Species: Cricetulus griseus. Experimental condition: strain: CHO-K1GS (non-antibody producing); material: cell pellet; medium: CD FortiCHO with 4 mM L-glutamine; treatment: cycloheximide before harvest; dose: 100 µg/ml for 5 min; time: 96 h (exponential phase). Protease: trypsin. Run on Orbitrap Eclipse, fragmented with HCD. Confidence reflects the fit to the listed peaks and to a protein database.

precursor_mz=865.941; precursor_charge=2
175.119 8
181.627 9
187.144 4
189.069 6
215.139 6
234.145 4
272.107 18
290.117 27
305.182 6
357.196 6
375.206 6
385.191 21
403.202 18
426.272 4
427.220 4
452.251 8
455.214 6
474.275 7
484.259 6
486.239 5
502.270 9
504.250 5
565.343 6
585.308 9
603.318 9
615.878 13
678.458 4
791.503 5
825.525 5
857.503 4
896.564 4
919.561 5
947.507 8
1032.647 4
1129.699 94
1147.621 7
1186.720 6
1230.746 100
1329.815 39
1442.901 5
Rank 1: (-17.03)-QTELESLSSELAEALK - low
Observed mass: 1729.867 Da
Explained peaks:
  427.220 a4
  455.214 b4
  947.507 y9
  1147.621 y11
Probable second peptide in the scan: GMTLVTPLQLLLFASK (2+), giving b2 189.069, y2 234.145, b3 290.117, y3 305.182, b4 403.202, y4 452.251, b5 502.270, b6 603.318, y7 791.503, y8 919.561, y9 1032.647, y10 1129.699, y11 1230.746, y12 1329.815, y13 1442.901